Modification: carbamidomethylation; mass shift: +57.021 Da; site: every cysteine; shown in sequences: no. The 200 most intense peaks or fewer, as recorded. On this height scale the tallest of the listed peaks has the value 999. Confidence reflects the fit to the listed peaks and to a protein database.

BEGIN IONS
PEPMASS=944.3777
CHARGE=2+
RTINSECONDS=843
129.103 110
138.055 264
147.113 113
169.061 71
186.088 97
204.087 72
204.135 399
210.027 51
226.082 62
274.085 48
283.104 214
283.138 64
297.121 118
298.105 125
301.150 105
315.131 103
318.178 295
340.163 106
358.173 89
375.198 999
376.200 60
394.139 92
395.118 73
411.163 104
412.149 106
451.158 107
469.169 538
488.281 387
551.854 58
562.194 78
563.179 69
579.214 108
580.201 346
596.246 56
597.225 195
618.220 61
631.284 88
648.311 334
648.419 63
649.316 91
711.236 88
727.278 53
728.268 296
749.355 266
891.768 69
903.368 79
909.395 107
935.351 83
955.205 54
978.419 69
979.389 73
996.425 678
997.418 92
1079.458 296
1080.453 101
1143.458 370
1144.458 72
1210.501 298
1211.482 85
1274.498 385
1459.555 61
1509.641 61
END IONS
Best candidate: QGENGQMM[+15.9949]SCTCLGNGK
Estimated confidence: 99%
Formula: C70H118N24O29S4; Calculated mass: 1886.7379 Da; Intensity explained: 75%; Protein: Fibronectin (FN1, P02751); Organism: Homo sapiens
Peak labels: 129.103 (y1-H2O) | 147.113 (y1) | 169.061 (b2-NH3) | 186.088 (b2) | 204.135 (y2) | 297.121 (b3-H2O) | 298.105 (b3-NH3) | 301.150 (y3-NH3) | 315.131 (b3) | 318.178 (y3) | 358.173 (y4-NH3) | 375.198 (y4) | 376.200 (y4 13C) | 411.163 (b4-H2O) | 412.149 (b4-NH3) | 469.169 (b5-NH3) | 488.281 (y5) | 596.246 (b6-H2O) | 597.225 (b6-NH3) | 631.284 (y6-NH3) | 648.311 (y6) | 649.316 (y6 13C) | 727.278 (b7-H2O) | 728.268 (b7-NH3) | 749.355 (y7) | 909.395 (y8) | 978.419 (y9-H2O) | 979.389 (y9-NH3) | 996.425 (y9) | 1079.458 (y10-CH4SO) | 1080.453 (y10-CH4SO 13C) | 1143.458 (y10) | 1144.458 (y10 13C) | 1210.501 (y11-CH4SO) | 1274.498 (y11) | 1459.555 (y13)

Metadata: The sample under study is from Homo sapiens. Recorded for this sample: material: serum; clinical group: HLA-conferred type 1 diabetes risk. Digest: trypsin. MS instrument: Q Exactive HF | fragmentation: HCD.